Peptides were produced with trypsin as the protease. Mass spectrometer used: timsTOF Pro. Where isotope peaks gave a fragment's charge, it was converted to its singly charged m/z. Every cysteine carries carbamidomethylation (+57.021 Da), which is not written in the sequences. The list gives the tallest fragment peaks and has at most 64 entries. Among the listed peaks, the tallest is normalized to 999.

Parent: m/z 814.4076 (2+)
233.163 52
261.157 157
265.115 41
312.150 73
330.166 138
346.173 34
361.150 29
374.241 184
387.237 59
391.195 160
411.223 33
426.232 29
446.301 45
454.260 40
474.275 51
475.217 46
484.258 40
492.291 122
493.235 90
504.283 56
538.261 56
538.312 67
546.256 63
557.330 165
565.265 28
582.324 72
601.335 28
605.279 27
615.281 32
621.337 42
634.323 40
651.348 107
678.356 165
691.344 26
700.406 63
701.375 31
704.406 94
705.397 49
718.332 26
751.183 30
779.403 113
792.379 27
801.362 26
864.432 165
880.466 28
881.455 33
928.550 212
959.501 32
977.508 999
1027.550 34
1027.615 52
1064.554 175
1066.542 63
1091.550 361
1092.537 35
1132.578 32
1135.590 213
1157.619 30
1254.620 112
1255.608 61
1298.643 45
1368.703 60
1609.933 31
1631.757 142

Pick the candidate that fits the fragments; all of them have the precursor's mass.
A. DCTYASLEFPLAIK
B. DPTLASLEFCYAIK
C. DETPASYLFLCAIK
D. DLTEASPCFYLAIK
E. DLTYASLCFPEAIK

E (DLTYASLCFPEAIK). Matching the b and y ions to the spectrum gives 0 for A, 0 for B, 1 for C, 2 for D and 9 for E.

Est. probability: 0.99
Assigned peaks: y5 = 557.330, y6 = 704.406, y7 = 864.432, y8 = 977.508, y9 = 1064.554, y10 = 1135.590, y11 = 1298.643, b3 = 330.166, b4 = 493.235, y8-H2O = 959.501, y12-H2O(2+) = 691.344, b3-H2O = 312.150, b4-H2O = 475.217, b5-H2O = 546.256, internal PEAI = 411.223